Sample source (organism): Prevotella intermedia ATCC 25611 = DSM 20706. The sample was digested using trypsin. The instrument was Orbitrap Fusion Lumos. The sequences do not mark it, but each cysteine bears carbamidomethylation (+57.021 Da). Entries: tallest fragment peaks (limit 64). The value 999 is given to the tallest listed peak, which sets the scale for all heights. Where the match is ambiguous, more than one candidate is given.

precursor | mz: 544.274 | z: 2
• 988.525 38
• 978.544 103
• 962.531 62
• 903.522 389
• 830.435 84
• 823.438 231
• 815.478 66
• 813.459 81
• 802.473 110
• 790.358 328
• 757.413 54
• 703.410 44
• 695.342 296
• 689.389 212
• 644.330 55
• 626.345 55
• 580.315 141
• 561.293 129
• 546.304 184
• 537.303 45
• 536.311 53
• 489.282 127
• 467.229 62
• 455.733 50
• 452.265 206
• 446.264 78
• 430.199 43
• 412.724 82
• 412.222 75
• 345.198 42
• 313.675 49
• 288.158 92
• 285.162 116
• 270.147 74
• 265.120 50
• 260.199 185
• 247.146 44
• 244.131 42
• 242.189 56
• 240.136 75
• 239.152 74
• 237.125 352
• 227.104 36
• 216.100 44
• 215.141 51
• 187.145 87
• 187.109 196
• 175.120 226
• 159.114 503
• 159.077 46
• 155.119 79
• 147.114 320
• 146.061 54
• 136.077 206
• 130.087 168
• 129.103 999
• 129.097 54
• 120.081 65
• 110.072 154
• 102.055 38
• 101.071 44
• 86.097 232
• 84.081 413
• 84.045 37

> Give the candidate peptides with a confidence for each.
TYKDLYER
Match confidence: confident
Close rivals: none in contention

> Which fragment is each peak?
84.045 (immonium E-18) | 84.081 (immonium K-17) | 86.097 (immonium L/I) | 102.055 (immonium E) | 136.077 (immonium Y) | 175.120 (y1) | 237.125 (a2) | 265.120 (b2) | 412.222 (y6^2) | 467.229 (y3) | 580.315 (y4) | 695.342 (y5) | 823.438 (y6)